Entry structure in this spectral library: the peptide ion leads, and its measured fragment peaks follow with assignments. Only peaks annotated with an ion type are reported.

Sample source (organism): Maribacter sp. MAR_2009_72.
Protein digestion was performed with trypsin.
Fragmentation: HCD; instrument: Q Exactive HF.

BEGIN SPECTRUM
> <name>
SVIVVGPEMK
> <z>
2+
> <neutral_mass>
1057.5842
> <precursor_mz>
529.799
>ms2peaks
84.081:5% immonium K-NH3
86.097:94% immonium L/I
129.102:9% y1-H2O
130.086:8% y1-NH3
147.113:7% y1
155.081:5% int(GP)
157.097:4% int(VG)
159.113:100% a2
171.149:3% int(VV-CO)
185.164:40% int(VI-CO)
187.107:80% b2
199.144:3% int(VV)
213.159:25% int(VI)
227.102:3% int(PE)
278.153:14% y2
282.180:3% b3-H2O
284.124:12% int(GPE)
300.192:44% b3
312.228:4% int(VIV)
358.143:4% int(PEM)
371.264:5% a4
381.249:3% b4-H2O
383.193:5% int(VGPE)
399.261:13% b4
415.162:4% int(GPEM)
486.241:4% y4-H2O
504.247:19% y4
561.269:63% y5
660.337:85% y6
759.406:54% y7
872.487:33% y8
END SPECTRUM
Confidence: 0.99

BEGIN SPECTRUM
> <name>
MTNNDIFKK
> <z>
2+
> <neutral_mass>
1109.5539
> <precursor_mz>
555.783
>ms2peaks
84.081:52% immonium K-NH3
86.097:46% immonium L/I
87.056:12% immonium N
104.053:84% immonium M
120.081:17% immonium F
129.102:100% y1-H2O
130.087:23% y1-NH3
147.112:50% y1
205.100:39% a2
233.096:24% b2
275.208:16% y2
422.275:26% y3
439.740:6% y7^2+
481.752:10% y8-NH3^2+
490.264:21% y8^2+
535.364:13% y4
546.781:6% precursor-H2O^2+
576.211:6% b5
650.386:9% y5
671.278:6% b6-H2O
764.430:18% y6
861.443:9% y7-NH3
878.472:34% y7
961.515:8% y8-H2O
979.522:23% y8
END SPECTRUM
Confidence: 0.99

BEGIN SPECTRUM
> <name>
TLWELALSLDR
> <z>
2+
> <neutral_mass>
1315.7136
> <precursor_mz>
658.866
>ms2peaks
102.055:6% immonium E
157.134:5% int(LA-CO)
159.092:91% immonium W
173.128:9% int(LS-CO)
175.119:36% y1
185.128:7% int(LA)
187.144:100% a2
197.128:6% b2-H2O
201.123:13% int(LS)
215.139:27% b2
229.118:6% int(LD)
243.132:6% int(EL)
288.135:10% int(WE-CO)
316.129:32% int(WE)
401.220:9% b3
403.229:6% y3
429.211:11% int(LWE)
472.254:5% y4-H2O
490.260:28% y4
530.259:11% b4
543.283:9% y9-NH3^2+
603.346:39% y5
674.383:65% y6
696.368:5% b6-H2O
714.381:11% b6
787.468:76% y7
898.502:9% y8-H2O
916.511:58% y8
1102.590:54% y9
END SPECTRUM
Confidence: 0.99

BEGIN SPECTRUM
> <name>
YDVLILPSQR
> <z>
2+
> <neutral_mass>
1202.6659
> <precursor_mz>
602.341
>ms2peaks
84.045:6% immonium Q-NH3
86.097:72% immonium L/I
101.071:3% immonium Q
136.076:38% immonium Y
175.119:17% y1
185.092:4% int(PS)
185.165:11% int(VL-CO)
199.181:12% int(LI-CO)
213.160:17% int(VL)
215.103:5% int(DV)
227.175:15% int(LI)
251.103:19% a2
279.098:76% b2
326.245:5% int(VLI)
328.186:13% int(DVL)
350.171:9% a3
378.167:68% b3
441.269:6% int(DVLI)
463.257:9% a4
469.252:3% y4-H2O
470.236:16% y4-NH3
487.262:98% y4
491.251:20% b4
576.341:4% a5
583.320:4% y5-NH3
600.346:98% y5
604.335:6% b5
713.431:100% y6
826.514:63% y7
1040.610:5% y9
END SPECTRUM
Confidence: 0.85
Next best: YDVLIIPSQR (prob. 0.15)

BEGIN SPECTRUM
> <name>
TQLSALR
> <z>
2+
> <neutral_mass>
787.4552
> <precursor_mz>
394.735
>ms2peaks
60.045:13% immonium S
74.060:100% a1
84.045:22% immonium Q-NH3
86.097:53% immonium L/I
101.071:14% immonium Q
158.092:9% y1-NH3
175.118:41% y1
202.118:7% a2
212.103:10% b2-H2O
230.112:80% b2
271.180:10% y2-NH3
288.203:10% y2
335.204:28% y6-H2O^2+
359.238:12% y3
446.272:72% y4
559.354:86% y5
END SPECTRUM
Confidence: 0.99

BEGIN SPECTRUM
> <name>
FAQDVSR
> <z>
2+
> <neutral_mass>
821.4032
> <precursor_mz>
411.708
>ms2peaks
72.081:26% immonium V
101.071:10% immonium Q
120.081:100% immonium F
175.119:14% y1
191.118:47% a2
219.112:10% b2
293.649:21% y5-H2O^2+
361.217:16% y3
476.245:23% y4
604.306:22% y5
675.338:9% y6
END SPECTRUM
Confidence: 0.99